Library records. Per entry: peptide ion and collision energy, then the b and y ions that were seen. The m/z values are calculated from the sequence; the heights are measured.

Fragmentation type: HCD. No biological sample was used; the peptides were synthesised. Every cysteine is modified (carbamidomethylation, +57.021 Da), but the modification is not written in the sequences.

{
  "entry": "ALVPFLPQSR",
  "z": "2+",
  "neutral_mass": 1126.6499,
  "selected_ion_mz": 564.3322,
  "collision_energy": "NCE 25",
  "peakList": [[185.128, 244, "b2"], [262.151, 1, "y2"], [284.197, 111, "b3"], [300.677, 2, "y5^2"], [374.211, 1, "y6^2"], [381.250, 2, "b4"], [422.737, 1000, "y7^2"], [472.272, 166, "y8^2"], [487.262, 114, "y4"], [528.318, 1, "b5"], [600.346, 49, "y5"], [641.402, 12, "b6"], [747.415, 40, "y6"], [844.468, 616, "y7"], [943.536, 23, "y8"]]
}

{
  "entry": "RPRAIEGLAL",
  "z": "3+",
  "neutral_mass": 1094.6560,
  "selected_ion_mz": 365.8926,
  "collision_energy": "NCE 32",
  "peakList": [[132.102, 509, "y1"], [203.139, 116, "y2"], [205.635, 31, "b3^2"], [241.153, 43, "b4^2"], [254.161, 12, "b2"], [297.695, 26, "b5^2"], [362.217, 298, "b6^2"], [390.727, 1000, "b7^2"], [447.269, 480, "b8^2"], [482.788, 116, "b9^2"], [594.383, 8, "b5"], [723.426, 13, "b6"], [780.448, 179, "b7"], [893.532, 60, "b8"]]
}

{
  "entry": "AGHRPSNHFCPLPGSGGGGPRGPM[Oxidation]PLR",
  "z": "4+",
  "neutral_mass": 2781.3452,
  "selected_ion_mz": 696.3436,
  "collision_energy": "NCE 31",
  "peakList": [[129.066, 16, "b2"], [175.119, 122, "y1"], [422.226, 67, "b4"], [429.210, 458, "b8^2"], [470.242, 109, "y15^3"], [502.744, 415, "b9^2"], [519.279, 18, "b5"], [582.759, 664, "b10^2"], [593.631, 52, "y18^3"], [631.286, 96, "b11^2"], [656.333, 80, "y14^2"], [687.828, 431, "b12^2"], [688.340, 344, "y20^3"], [704.859, 1000, "y15^2"], [720.354, 117, "b7"], [761.401, 54, "y16^2"], [809.928, 753, "y17^2"], [857.413, 186, "b8"], [889.943, 267, "y18^2"], [963.477, 65, "y19^2"], [1004.481, 92, "b9"], [1374.648, 29, "b12"]]
}

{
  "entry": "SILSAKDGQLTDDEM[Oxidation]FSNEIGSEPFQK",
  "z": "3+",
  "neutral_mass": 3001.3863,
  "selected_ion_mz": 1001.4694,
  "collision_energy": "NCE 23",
  "peakList": [[147.113, 137, "y1"], [201.123, 193, "b2"], [275.171, 123, "y2"], [314.207, 156, "b3"], [401.239, 96, "b4"], [519.293, 909, "y4"], [648.335, 175, "y5"], [715.398, 99, "b7"], [735.367, 160, "y6"], [792.389, 1000, "y7"], [810.875, 148, "b15^2"], [884.409, 75, "b16^2"], [900.479, 220, "b9"], [905.473, 399, "y8"], [927.925, 88, "b17^2"], [1013.563, 177, "b10"], [1034.515, 151, "y9"], [1049.468, 422, "b19^2"], [1051.965, 67, "y18^2"], [1106.010, 94, "b20^2"], [1114.610, 116, "b11"], [1148.558, 219, "y10"], [1229.637, 141, "b12"], [1235.590, 332, "y11"], [1345.100, 77, "y24^2"], [1382.659, 208, "y12"], [1401.642, 106, "y25^2"], [1473.707, 68, "b14"]]
}

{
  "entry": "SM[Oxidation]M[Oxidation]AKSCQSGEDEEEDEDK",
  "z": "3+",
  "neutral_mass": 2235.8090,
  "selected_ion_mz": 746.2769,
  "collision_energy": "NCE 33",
  "peakList": [[235.075, 448, "b2"], [262.140, 318, "y2"], [382.110, 264, "b3"], [453.147, 319, "b4"], [506.209, 391, "y4"], [635.252, 355, "y5"], [764.294, 577, "y6"], [828.305, 284, "b7"], [893.337, 773, "y7"], [956.363, 242, "b8"], [1001.878, 433, "y17^2"], [1008.364, 1000, "y8"], [1137.407, 341, "y9"], [1194.428, 856, "y10"], [1281.460, 460, "y11"]]
}

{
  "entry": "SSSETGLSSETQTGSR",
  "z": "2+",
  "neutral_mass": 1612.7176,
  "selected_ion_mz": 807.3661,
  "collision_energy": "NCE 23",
  "peakList": [[319.172, 97, "y3"], [391.146, 122, "b4"], [420.220, 179, "y4"], [492.194, 135, "b5"], [548.279, 121, "y5"], [549.215, 94, "b6"], [612.297, 141, "y12^2"], [649.326, 132, "y6"], [662.299, 254, "b7"], [720.334, 183, "y14^2"], [749.331, 134, "b8"], [778.369, 165, "y7"], [865.401, 434, "y8"], [952.433, 1000, "y9"], [1065.517, 229, "y10"], [1122.539, 443, "y11"], [1223.586, 311, "y12"], [1295.560, 69, "b13"]]
}

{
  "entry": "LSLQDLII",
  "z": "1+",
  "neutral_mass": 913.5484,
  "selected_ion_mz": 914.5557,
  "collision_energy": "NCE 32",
  "peakList": [[201.123, 645, "b2"], [314.207, 289, "b3"], [442.266, 356, "b4"], [557.293, 1000, "b5"], [670.377, 569, "b6"], [783.461, 273, "b7"], [801.472, 379, "y7"]]
}

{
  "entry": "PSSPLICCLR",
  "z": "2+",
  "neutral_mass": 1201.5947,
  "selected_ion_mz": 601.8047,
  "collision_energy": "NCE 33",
  "peakList": [[175.119, 341, "y1"], [185.092, 1000, "b2"], [272.124, 125, "b3"], [448.234, 80, "y3"], [466.246, 291, "y7^2"], [608.264, 303, "y4"], [721.348, 387, "y5"], [834.432, 221, "y6"], [931.485, 718, "y7"], [1018.517, 247, "y8"], [1105.549, 321, "y9"]]
}

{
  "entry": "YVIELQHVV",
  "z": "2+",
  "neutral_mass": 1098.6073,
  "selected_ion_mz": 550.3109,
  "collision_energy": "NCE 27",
  "peakList": [[118.086, 15, "y1"], [217.155, 36, "y2"], [263.139, 626, "b2"], [354.214, 122, "y3"], [376.223, 60, "b3"], [419.245, 141, "y7^2"], [442.237, 33, "b7^2"], [468.779, 13, "y8^2"], [482.272, 66, "y4"], [491.771, 18, "b8^2"], [505.266, 62, "b4"], [595.356, 183, "y5"], [618.350, 15, "b5"], [724.399, 356, "y6"], [746.408, 9, "b6"], [837.483, 1000, "y7"], [936.551, 85, "y8"], [982.536, 12, "b8"]]
}

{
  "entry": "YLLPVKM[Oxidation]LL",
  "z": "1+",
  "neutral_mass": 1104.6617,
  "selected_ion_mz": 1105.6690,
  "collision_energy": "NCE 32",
  "peakList": [[277.155, 347, "b2"], [390.239, 211, "b3"], [392.221, 83, "y3"], [487.292, 83, "b4"], [520.316, 491, "y4"], [586.360, 112, "b5"], [714.455, 91, "b6"], [716.438, 1000, "y6"], [829.522, 181, "y7"], [861.490, 206, "b7"], [974.574, 201, "b8"]]
}

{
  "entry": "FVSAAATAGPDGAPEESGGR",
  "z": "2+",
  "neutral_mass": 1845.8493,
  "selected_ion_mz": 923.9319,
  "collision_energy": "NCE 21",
  "peakList": [[175.119, 13, "y1"], [232.140, 11, "y2"], [247.144, 32, "b2"], [289.162, 47, "y3"], [334.176, 20, "b3"], [376.194, 61, "y4"], [405.213, 29, "b4"], [476.250, 126, "b5"], [505.237, 35, "y5"], [547.287, 172, "b6"], [564.749, 5, "y12^2"], [634.279, 8, "y6"], [648.335, 161, "b7"], [650.792, 20, "y14^2"], [686.310, 32, "y15^2"], [719.372, 288, "b8"], [721.829, 37, "y16^2"], [731.332, 465, "y7"], [757.348, 56, "y17^2"], [776.394, 213, "b9"], [800.864, 180, "y18^2"], [802.369, 39, "y8"], [850.398, 7, "y19^2"], [859.390, 99, "y9"], [873.446, 3, "b10"], [974.417, 10, "y10"], [988.473, 30, "b11"], [1045.495, 22, "b12"], [1071.470, 526, "y11"], [1116.532, 174, "b13"], [1128.492, 1000, "y12"], [1199.529, 367, "y13"], [1300.576, 284, "y14"], [1342.627, 9, "b15"], [1371.614, 169, "y15"], [1442.651, 60, "y16"], [1471.670, 17, "b16"], [1513.688, 4, "y17"], [1558.702, 13, "b17"], [1600.720, 16, "y18"], [1615.724, 4, "b18"], [1672.745, 5, "b19"]]
}

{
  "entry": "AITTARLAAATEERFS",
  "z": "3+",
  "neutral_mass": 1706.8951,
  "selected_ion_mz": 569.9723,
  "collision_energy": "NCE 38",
  "peakList": [[106.050, 29, "y1"], [185.128, 270, "b2"], [253.118, 54, "y2"], [286.176, 28, "b3"], [307.685, 10, "b6^2"], [384.680, 7, "y6^2"], [409.219, 120, "y3"], [538.262, 286, "y4"], [585.828, 15, "b12^2"], [614.362, 98, "b6"], [625.828, 26, "y11^2"], [661.347, 86, "y12^2"], [667.305, 139, "y5"], [711.870, 207, "y13^2"], [727.446, 18, "b7"], [762.394, 1000, "y14^2"], [768.352, 148, "y6"], [798.483, 34, "b8"], [818.936, 28, "y15^2"], [839.389, 93, "y7"], [869.520, 47, "b9"], [910.427, 100, "y8"], [940.557, 23, "b10"], [981.464, 89, "y9"], [1094.548, 71, "y10"]]
}